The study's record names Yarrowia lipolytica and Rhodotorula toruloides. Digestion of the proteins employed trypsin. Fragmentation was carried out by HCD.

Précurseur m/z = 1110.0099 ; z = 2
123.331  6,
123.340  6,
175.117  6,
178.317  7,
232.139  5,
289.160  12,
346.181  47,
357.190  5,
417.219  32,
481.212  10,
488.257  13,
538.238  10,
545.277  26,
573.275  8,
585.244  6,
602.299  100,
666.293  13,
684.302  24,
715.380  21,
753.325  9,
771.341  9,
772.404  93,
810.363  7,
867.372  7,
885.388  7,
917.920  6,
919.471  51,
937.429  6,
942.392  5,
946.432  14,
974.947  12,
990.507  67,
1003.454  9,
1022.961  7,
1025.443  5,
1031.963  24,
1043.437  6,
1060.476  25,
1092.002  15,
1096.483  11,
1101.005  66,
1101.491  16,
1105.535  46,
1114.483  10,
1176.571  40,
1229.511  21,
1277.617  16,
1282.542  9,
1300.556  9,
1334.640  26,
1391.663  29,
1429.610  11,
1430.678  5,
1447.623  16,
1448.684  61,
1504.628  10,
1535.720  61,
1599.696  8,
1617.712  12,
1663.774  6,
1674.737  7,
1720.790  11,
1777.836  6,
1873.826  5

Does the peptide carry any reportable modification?
Nope.

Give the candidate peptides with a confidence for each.
  VGGGGGGGGQSGGGTADAFGLGGAAGGGR (99%)

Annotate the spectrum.
y(1) (175.117), y(2) (232.139), y(3) (289.160), y(4) (346.181), y(5) (417.219), y(6) (488.257), y(7) (545.277), y(8) (602.299), y(9) (715.380), y(10) (772.404), y(11) (919.471), y(12) (990.507), y(13) (1105.535), y(14) (1176.571), y(15) (1277.617), y(16) (1334.640), y(17) (1391.663), y(18) (1448.684), y(19) (1535.720), y(20) (1663.774), y(21) (1720.790), y(23)(2+) (917.920), y(24)(2+) (946.432), y(25)(2+) (974.947), y(26)(2+) (1003.454), y(27)(2+) (1031.963), y(28)(2+) (1060.476), b(10) (684.302), b(11) (771.341), b(13) (885.388), b(14) (942.392), b(15) (1043.437), b(16) (1114.483), b(17) (1229.511), b(18) (1300.556), b(19) (1447.623), b(20) (1504.628), b(21) (1617.712), b(22) (1674.737), b(25) (1873.826), y(18)-H2O (1430.678), y(24)-H2O(2+) (937.429), y(27)-H2O(2+) (1022.961), b(8)-H2O (481.212), b(9)-H2O (538.238), b(10)-H2O (666.293), b(11)-H2O (753.325), b(13)-H2O (867.372), b(15)-H2O (1025.443), b(16)-H2O (1096.483), b(18)-H2O (1282.542), b(19)-H2O (1429.610), b(21)-H2O (1599.696), prec-H2O(2+) (1101.005), prec-NH3(2+) (1101.491)